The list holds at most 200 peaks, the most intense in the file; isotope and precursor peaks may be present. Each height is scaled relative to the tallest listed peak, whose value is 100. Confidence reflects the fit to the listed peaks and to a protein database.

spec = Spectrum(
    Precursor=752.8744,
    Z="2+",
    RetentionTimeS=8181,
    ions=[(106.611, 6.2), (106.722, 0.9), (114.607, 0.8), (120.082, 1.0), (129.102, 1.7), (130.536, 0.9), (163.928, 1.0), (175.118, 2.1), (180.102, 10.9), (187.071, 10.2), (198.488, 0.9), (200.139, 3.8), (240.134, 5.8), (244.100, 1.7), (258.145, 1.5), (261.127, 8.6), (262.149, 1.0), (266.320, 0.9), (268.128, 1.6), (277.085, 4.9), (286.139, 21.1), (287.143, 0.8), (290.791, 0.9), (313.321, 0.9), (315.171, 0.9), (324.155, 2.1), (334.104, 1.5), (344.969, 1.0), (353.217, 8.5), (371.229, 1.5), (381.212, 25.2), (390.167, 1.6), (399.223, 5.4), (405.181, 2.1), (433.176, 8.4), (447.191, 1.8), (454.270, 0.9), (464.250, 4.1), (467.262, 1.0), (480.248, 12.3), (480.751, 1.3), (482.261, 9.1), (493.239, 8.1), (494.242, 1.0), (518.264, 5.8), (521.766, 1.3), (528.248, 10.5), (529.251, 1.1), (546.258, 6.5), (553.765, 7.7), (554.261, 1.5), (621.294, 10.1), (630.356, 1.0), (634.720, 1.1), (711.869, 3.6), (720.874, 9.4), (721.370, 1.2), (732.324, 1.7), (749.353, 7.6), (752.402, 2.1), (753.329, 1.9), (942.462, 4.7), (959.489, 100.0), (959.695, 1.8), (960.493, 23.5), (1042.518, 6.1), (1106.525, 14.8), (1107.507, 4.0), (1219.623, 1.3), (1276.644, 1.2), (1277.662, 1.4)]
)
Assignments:
  175.118 y(1)
  262.149 y(2)
  493.239 y(5)
  621.294 y(6)
  749.353 y(7)
  959.489 y(9)
  480.248 y(9)^2
  1106.525 y(10)
  553.765 y(10)^2
  187.071 b(2)
  286.139 b(3)
  399.223 b(4)
  546.258 b(5)
  732.324 y(7)-NH3
  942.462 y(9)-NH3
  521.766 y(10)-CH4SO^2
  268.128 b(3)-H2O
  381.212 b(4)-H2O
  482.261 b(5)-CH4SO
  528.248 b(5)-H2O
  258.145 a(3)
  371.229 a(4)
  518.264 a(5)
  720.874 prec-CH4SO^2
  261.127 LM[+15.9949] internal
  467.262 PLQQ internal
  287.143 b(3) M+1
  480.751 y(9)^2 M+1
  494.242 y(5) M+1
  529.251 b(5)-H2O M+1
  721.370 prec-CH4SO^2 M+1
  960.493 y(9) M+1
Putative IDs:
1. EGVLM[+15.9949]PLQQGSSSR - firm
Modified residues: oxidation on M5
Monoisotopic mass: 1503.7351 Da
Precursor mass error: -0.6 ppm
Matched intensity: 76%
Bonds covered: 9 of 13
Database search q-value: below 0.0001
Observed mass: 1503.734 Da
Stretches of unproven order: E1-G2, P6-L7, G10-S12

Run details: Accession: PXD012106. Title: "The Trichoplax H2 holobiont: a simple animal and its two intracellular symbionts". Material from Trichoplax sp. H2 was analysed. Sample conditions: material: whole animals. The enzyme used for digestion was trypsin. MS2 spectra: HCD, acquired on Q Exactive.